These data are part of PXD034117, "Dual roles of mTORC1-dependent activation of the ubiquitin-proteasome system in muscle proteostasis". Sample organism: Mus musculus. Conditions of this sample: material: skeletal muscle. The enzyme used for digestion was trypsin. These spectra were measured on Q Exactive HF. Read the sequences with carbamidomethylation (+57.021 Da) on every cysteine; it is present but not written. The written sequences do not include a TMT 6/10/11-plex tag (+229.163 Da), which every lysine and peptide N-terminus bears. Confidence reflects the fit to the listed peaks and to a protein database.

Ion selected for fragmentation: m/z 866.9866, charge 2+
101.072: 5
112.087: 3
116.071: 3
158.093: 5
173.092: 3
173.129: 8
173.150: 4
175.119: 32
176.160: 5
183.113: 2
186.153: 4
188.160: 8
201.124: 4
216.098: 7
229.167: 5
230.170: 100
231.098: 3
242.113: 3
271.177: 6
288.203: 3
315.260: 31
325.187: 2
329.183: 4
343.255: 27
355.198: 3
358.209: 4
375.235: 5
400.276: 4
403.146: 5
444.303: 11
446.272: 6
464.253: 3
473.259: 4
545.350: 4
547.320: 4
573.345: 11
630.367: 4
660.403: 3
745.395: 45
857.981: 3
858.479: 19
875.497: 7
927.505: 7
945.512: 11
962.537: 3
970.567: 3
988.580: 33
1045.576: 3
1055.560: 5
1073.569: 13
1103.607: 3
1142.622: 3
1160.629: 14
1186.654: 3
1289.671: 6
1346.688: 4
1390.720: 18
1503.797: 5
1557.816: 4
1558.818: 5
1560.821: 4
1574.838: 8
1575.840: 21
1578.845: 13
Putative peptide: ITEGDLSQLTASIR (prob. 0.99)
Modifications: only the fixed ones
Molecular formula: C71[13C]4H130N19[15N]O26
Precursor mass error: +1.0 ppm
Bond coverage: 13 of 13
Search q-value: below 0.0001
Taxon: Mus musculus
Residues whose order the peaks leave open: none
Fragment annotation:
101.072: 5 [imm(Q)]
112.087: 3 [imm(R-17)]
116.071: 3 [unknown]
158.093: 5 [y1-17]
173.092: 3 [int. TA]
173.129: 8 [int. LS-28]
173.150: 4 [unknown]
175.119: 32 [y1]
176.160: 5 [unknown]
183.113: 2 [int. LS-18]
186.153: 4 [unknown]
188.160: 8 [unknown]
201.124: 4 [int. LS]
216.098: 7 [int. SQ]
229.167: 5 [unknown]
230.170: 100 [cleaved tag]
231.098: 3 [int. TE]
242.113: 3 [unknown]
271.177: 6 [y2-17]
288.203: 3 [y2]
315.260: 31 [a1]
325.187: 2 [unknown]
329.183: 4 [int. LSQ]
343.255: 27 [b1]
355.198: 3 [unknown]
358.209: 4 [y3-17]
375.235: 5 [y3]
400.276: 4 [unknown]
403.146: 5 [int. TEGD]
444.303: 11 [b2]
446.272: 6 [y4]
464.253: 3 [unknown]
473.259: 4 [unknown]
545.350: 4 [a3]
547.320: 4 [y5]
573.345: 11 [b3]
630.367: 4 [b4]
660.403: 3 [y6]
745.395: 45 [b5]
857.981: 3 [precursor-18(2+)]
858.479: 19 [b6]
875.497: 7 [y8]
927.505: 7 [b7-18]
945.512: 11 [b7]
962.537: 3 [unknown]
970.567: 3 [y9-18]
988.580: 33 [y9]
1045.576: 3 [a8]
1055.560: 5 [b8-18]
1073.569: 13 [b8]
1103.607: 3 [y10]
1142.622: 3 [y11-18]
1160.629: 14 [y11]
1186.654: 3 [b9]
1289.671: 6 [y12]
1346.688: 4 [unknown]
1390.720: 18 [y13]
1503.797: 5 [unknown]
1557.816: 4 [unknown]
1558.818: 5 [unknown]
1560.821: 4 [unknown]
1574.838: 8 [unknown]
1575.840: 21 [unknown]
1578.845: 13 [unknown]